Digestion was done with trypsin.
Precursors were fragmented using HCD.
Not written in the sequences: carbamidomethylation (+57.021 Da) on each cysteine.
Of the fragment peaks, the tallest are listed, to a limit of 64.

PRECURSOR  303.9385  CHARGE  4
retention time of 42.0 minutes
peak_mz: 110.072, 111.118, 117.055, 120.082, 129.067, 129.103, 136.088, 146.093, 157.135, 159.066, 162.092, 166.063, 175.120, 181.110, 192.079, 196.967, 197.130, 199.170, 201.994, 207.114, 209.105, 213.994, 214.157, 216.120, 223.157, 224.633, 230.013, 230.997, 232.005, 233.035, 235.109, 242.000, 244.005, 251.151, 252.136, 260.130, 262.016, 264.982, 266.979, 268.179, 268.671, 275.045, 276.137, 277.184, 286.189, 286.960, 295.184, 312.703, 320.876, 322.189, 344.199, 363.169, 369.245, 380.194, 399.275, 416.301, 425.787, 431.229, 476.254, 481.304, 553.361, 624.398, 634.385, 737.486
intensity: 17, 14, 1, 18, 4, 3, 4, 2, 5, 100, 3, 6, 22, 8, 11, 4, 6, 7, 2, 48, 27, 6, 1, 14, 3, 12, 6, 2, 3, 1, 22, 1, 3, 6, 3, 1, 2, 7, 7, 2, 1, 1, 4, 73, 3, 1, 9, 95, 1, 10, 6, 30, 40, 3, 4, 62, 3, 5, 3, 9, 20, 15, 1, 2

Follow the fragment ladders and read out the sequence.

The precursor ion at m/z 303.9385 carries charge 4+, so its neutral mass is 1211.725 Da.

The y series goes from the C-terminus, and its starting value is water plus a proton (19.018):
y1 175.120: +156.102 = R
y3 416.301: +241.181 = maybe K + L/I; order not shown
y4 553.361: +137.060 = H
y5 624.398: +71.037 = A
y6 737.486: +113.088 = L/I
Going from the last y ion to the whole peptide (MH+): 475.25 = a gap of unknown composition

Start at 1.007 (a proton) and follow the b series from the N-terminus:
b2 235.109: +234.102 = maybe A + Y, or F + S, or H + P; order not shown
b3 363.169: +128.060 = Q
b4 476.254: +113.085 = L/I

These steps get as far as <234.102>QLLAH<241.181>R, leaving the gaps open. Leu and Ile weigh the same, so both are written L.

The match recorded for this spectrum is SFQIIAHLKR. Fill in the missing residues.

234.102 = SF (calculated 234.100)
241.181 = LK (calculated 241.179)
Total: 1211.714 Da calculated, 1211.725 Da from the precursor.

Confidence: almost certain
Fragment matches: 312.703: y5^2, 277.184: y4^2, 416.301: y3, 207.114: a2, 369.245: y6^2, 363.169: b3, 209.105: internal AH, 175.120: y1, 235.109: b2, 553.361: y4, 120.082: immonium F, 110.072: immonium H, 624.398: y5, 322.189: internal IAH, 481.304: y8-NH3^2, 181.110: internal AH-CO, 251.151: internal HL, 399.275: y3-NH3, 276.137: internal FQ, 476.254: b4, 286.189: y2-NH3, 425.787: y7^2, 223.157: internal HL-CO, 737.486: y6, 268.671: y4-NH3^2